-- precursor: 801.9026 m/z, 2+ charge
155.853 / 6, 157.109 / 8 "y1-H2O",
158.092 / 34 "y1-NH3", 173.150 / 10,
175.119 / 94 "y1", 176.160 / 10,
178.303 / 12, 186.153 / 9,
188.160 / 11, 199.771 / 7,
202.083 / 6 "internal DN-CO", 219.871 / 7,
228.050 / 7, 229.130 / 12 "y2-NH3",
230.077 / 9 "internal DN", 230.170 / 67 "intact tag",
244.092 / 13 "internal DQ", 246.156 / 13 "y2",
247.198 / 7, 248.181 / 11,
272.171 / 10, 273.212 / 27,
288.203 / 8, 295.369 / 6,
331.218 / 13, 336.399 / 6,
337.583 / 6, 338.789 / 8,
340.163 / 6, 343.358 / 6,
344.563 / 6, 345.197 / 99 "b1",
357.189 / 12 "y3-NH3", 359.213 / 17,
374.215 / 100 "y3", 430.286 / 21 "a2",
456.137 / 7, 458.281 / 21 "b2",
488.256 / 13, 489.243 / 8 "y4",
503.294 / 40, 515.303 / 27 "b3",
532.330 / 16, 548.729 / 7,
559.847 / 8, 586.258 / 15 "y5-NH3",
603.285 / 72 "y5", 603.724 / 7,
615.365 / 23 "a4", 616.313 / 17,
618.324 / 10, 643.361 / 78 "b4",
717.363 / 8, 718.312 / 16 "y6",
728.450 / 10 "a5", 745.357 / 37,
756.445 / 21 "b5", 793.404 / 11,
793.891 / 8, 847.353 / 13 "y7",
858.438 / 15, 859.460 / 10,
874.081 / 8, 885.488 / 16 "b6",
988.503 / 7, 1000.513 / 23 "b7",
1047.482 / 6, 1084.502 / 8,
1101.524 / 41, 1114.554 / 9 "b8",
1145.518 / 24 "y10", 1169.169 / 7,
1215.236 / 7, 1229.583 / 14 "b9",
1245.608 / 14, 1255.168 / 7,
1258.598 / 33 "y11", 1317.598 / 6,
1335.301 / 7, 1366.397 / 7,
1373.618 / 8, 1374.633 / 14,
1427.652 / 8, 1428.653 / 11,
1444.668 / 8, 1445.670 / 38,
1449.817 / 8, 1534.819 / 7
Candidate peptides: {"(tmt)-DLGQIEDNDQAR": 0.99}
Elemental formula: C62[13C]4H108N19[15N]O26 | Monoisotopic mass: 1601.7848 Da | Mass error: +3.6 ppm | Protein's organism: Mus musculus | Precursor neutral mass: 1601.791 Da
Likely interfering peptide: (tmt)-EEQELQDIQSR, charge 2, m/z 802.41; its peaks: 488.26 (b2) | 503.29 (y4) | 616.31 (b3) | 618.32 (y5) | 745.36 (b4) | 858.44 (b5) | 859.46 (y7) | 988.50 (y8) | 1101.52 (b7) | 1245.61 (y10)

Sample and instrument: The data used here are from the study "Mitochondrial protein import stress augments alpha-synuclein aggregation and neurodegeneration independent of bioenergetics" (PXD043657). This one is from Mus musculus. Sample details: material: spinal cord, Triton X-100 insoluble fraction; extract: 0.5% Triton X-100 insoluble fraction. Enzymatic digestion was performed using trypsin. The experiment used Orbitrap Fusion Lumos as its mass spectrometer.